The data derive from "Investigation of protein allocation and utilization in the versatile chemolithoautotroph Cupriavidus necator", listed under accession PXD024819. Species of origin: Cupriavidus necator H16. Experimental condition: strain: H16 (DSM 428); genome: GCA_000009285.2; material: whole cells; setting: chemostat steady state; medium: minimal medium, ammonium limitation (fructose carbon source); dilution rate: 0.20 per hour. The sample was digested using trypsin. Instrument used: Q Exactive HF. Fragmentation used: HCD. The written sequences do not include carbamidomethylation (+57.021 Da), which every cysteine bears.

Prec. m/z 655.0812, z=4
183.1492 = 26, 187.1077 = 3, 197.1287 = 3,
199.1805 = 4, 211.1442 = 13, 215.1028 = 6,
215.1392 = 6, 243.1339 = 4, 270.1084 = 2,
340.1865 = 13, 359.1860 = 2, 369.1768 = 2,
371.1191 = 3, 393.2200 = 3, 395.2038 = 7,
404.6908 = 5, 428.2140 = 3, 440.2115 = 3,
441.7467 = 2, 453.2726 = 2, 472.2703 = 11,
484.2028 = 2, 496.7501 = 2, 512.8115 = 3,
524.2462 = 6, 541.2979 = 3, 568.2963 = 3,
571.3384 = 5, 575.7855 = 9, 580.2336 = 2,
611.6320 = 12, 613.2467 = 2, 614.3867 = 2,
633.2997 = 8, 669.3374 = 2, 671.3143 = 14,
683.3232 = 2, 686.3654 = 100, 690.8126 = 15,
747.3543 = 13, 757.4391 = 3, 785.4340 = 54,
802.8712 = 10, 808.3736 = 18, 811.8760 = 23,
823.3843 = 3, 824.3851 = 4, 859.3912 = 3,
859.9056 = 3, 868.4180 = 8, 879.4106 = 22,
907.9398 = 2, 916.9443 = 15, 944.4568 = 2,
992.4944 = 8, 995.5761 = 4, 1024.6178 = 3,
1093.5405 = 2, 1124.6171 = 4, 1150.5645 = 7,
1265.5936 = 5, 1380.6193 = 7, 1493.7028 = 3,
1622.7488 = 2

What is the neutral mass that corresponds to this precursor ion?
2616.296 Da, the result of (m/z minus 1.00728) times 4.

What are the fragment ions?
{"b6": 686.3654, "b7": 785.4340, "int PI-CO": 183.1492, "y14++": 811.8760, "y7": 879.4106, "y6": 808.3736, "y12++": 690.8126, "y16++": 916.9443, "y5": 671.3143, "int PIE": 340.1865, "y13++": 747.3543, "int PI": 211.1442, "y16+++": 611.6320, "b4": 472.2703, "y14-H2O++": 802.8712, "y10++": 575.7855, "y15++": 868.4180, "y11++": 633.2997, "y8": 992.4944, "y3": 395.2038, "y10": 1150.5645, "y12": 1380.6193, "int TI": 215.1392, "int VD": 215.1028, "y4": 524.2462, "b5": 571.3384, "y11": 1265.5936, "y6++": 404.6908, "int IE": 243.1339, "b9": 995.5761, "b10": 1124.6171, "y13": 1493.7028, "int VP": 197.1287, "a7": 757.4391, "y15-NH3++": 859.9056, "int VD-CO": 187.1077, "int PIELD": 568.2963, "y7++": 440.2115, "b7++": 393.2200, "b8++": 441.7467, "y9": 1093.5405, "int PIELDN(deam)": 683.3232, "y14": 1622.7488, "int PIEL": 453.2726, "b3": 359.1860, "y8++": 496.7501, "y16-H2O++": 907.9398, "b6-NH3": 669.3374}

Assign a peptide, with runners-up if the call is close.
RAMIVDVPIELDN(deam)GTIAHFEGYR
Confidence: 0.99

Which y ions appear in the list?
y3, y4, y5, y6, y7, y8, y9, y10, y11, y12, y13, y14, y15 and y16.

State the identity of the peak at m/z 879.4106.
That peak, m/z 879.4106, is y7: the last 7 residues (AHFEGYR), charge 1+.